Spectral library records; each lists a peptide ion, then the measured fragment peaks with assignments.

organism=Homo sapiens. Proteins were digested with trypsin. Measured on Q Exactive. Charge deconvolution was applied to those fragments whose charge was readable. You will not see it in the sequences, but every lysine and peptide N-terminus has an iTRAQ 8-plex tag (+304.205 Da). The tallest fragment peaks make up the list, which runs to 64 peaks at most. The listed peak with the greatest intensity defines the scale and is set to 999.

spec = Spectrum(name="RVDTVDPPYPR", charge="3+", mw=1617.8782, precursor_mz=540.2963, peaks=[(110.072, 105), (112.087, 32, "imm R-NH3"), (127.073, 34), (133.086, 78), (143.101, 45), (145.100, 45), (145.110, 39), (147.109, 32), (163.111, 38), (167.093, 180), (175.119, 145, "y1"), (186.113, 40), (201.183, 114), (203.184, 27), (219.194, 88), (227.102, 28), (255.145, 47, "y2-NH3"), (271.171, 70), (305.211, 74, "intact tag"), (320.223, 97), (358.176, 25, "int PPY"), (404.280, 222), (418.295, 71), (451.317, 62), (473.245, 30), (487.324, 56), (495.278, 27), (505.328, 67), (529.284, 31), (532.289, 73, "y4"), (542.299, 63), (570.364, 31), (580.360, 58), (598.359, 333), (612.315, 41, "y5-NH3"), (629.341, 721, "y5"), (664.375, 29), (675.408, 278, "b3"), (709.393, 50), (711.444, 70), (755.471, 31), (776.456, 69, "b4"), (794.482, 38), (806.454, 207), (812.491, 60), (827.363, 34), (846.451, 43), (847.531, 50, "a5"), (875.527, 53, "b5"), (918.567, 28), (990.552, 758, "b6"), (1054.528, 51), (1078.586, 166), (1087.601, 53, "b7"), (1141.558, 65, "y10-NH3"), (1254.645, 131), (1318.636, 46), (1384.735, 48), (1398.736, 42), (1415.747, 66), (1472.817, 58), (1558.850, 999), (1604.834, 27), (1621.843, 431)])
Conf.: very strong, 99%

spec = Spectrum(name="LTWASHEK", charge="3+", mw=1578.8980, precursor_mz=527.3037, peaks=[(102.056, 143, "imm E"), (110.072, 751, "imm H"), (127.087, 124), (129.103, 91), (130.065, 156), (133.086, 88), (136.076, 106), (141.093, 143), (141.103, 131), (143.101, 298), (145.100, 167), (145.110, 260), (147.109, 203), (153.110, 108), (155.082, 89), (159.092, 579, "imm W"), (159.104, 94), (161.111, 212), (163.112, 144), (165.118, 94), (175.119, 190), (201.183, 718), (203.184, 210), (219.194, 621), (221.194, 183), (225.099, 92), (249.125, 83), (255.145, 609), (258.182, 252), (272.172, 142), (277.119, 90), (305.211, 417, "intact tag"), (404.279, 385), (406.260, 90), (418.297, 362, "b1"), (451.318, 964, "y1"), (475.318, 90), (501.337, 161, "b2-H2O"), (508.339, 663), (517.370, 87), (521.295, 107), (548.375, 100), (552.370, 83), (562.350, 205, "y2-H2O"), (565.370, 113), (580.361, 372, "y2"), (648.388, 200), (677.389, 212), (687.419, 105, "b3-H2O"), (694.420, 293), (705.428, 199, "b3"), (709.401, 124), (717.412, 174), (717.419, 317, "y3"), (765.457, 224), (776.462, 117, "b4"), (777.435, 253), (804.453, 309, "y4"), (845.482, 128, "b5-H2O"), (863.496, 191, "b5"), (1037.684, 286), (1053.683, 999), (1327.764, 144), (1580.913, 531)])
Conf.: very strong, 99%